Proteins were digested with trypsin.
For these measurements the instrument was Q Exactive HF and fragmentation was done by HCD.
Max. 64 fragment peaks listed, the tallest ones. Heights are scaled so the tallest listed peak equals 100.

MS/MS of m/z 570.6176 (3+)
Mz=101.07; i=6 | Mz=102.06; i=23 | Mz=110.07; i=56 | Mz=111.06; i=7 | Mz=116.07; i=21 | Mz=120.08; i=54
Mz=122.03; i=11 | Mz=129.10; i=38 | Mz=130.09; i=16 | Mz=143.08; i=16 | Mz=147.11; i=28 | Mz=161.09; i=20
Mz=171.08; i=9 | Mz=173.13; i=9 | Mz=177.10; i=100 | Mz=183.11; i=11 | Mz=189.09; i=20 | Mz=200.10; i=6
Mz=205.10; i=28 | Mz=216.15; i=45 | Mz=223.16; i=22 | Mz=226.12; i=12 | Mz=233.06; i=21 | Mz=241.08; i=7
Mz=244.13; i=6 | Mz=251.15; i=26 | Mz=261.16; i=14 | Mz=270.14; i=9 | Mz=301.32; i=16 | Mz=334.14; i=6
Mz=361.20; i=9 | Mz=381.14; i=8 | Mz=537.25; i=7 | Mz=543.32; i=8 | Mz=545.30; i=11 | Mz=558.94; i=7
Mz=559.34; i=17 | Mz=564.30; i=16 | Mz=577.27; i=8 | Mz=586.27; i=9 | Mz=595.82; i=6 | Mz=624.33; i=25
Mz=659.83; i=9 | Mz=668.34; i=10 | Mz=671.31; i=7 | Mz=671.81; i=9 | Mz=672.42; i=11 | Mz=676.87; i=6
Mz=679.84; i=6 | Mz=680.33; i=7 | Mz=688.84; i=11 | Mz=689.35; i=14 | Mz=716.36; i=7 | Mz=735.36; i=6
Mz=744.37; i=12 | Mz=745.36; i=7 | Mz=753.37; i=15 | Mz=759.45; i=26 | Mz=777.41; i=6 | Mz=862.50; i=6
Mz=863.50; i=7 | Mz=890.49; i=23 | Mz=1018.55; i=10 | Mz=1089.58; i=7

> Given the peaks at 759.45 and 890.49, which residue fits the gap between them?
The distance between the peaks is 131.04, which fits the residue mass of methionine (M), 131.04.

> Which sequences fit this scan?
1. GFEEGTAQMSLGQRAK, probability 90%

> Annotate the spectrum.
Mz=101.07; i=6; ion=imm. Q | Mz=102.06; i=23; ion=imm. E | Mz=110.07; i=56; ion=? | Mz=111.06; i=7; ion=? | Mz=116.07; i=21; ion=? | Mz=120.08; i=54; ion=imm. F
Mz=122.03; i=11; ion=? | Mz=129.10; i=38; ion=y1-H2O | Mz=130.09; i=16; ion=y1-NH3 | Mz=143.08; i=16; ion=? | Mz=147.11; i=28; ion=y1 | Mz=161.09; i=20; ion=?
Mz=171.08; i=9; ion=? | Mz=173.13; i=9; ion=? | Mz=177.10; i=100; ion=a2 | Mz=183.11; i=11; ion=? | Mz=189.09; i=20; ion=? | Mz=200.10; i=6; ion=?
Mz=205.10; i=28; ion=b2 | Mz=216.15; i=45; ion=? | Mz=223.16; i=22; ion=? | Mz=226.12; i=12; ion=? | Mz=233.06; i=21; ion=? | Mz=241.08; i=7; ion=?
Mz=244.13; i=6; ion=? | Mz=251.15; i=26; ion=? | Mz=261.16; i=14; ion=? | Mz=270.14; i=9; ion=? | Mz=301.32; i=16; ion=? | Mz=334.14; i=6; ion=b3
Mz=361.20; i=9; ion=? | Mz=381.14; i=8; ion=? | Mz=537.25; i=7; ion=? | Mz=543.32; i=8; ion=? | Mz=545.30; i=11; ion=y10++ | Mz=558.94; i=7; ion=?
Mz=559.34; i=17; ion=? | Mz=564.30; i=16; ion=? | Mz=577.27; i=8; ion=? | Mz=586.27; i=9; ion=? | Mz=595.82; i=6; ion=y11++ | Mz=624.33; i=25; ion=y12++
Mz=659.83; i=9; ion=? | Mz=668.34; i=10; ion=? | Mz=671.31; i=7; ion=? | Mz=671.81; i=9; ion=? | Mz=672.42; i=11; ion=y6 | Mz=676.87; i=6; ion=?
Mz=679.84; i=6; ion=y13-H2O++ | Mz=680.33; i=7; ion=y13-NH3++ | Mz=688.84; i=11; ion=y13++ | Mz=689.35; i=14; ion=? | Mz=716.36; i=7; ion=? | Mz=735.36; i=6; ion=?
Mz=744.37; i=12; ion=y14-H2O++ | Mz=745.36; i=7; ion=? | Mz=753.37; i=15; ion=y14++ | Mz=759.45; i=26; ion=y7 | Mz=777.41; i=6; ion=? | Mz=862.50; i=6; ion=?
Mz=863.50; i=7; ion=? | Mz=890.49; i=23; ion=y8 | Mz=1018.55; i=10; ion=y9 | Mz=1089.58; i=7; ion=y10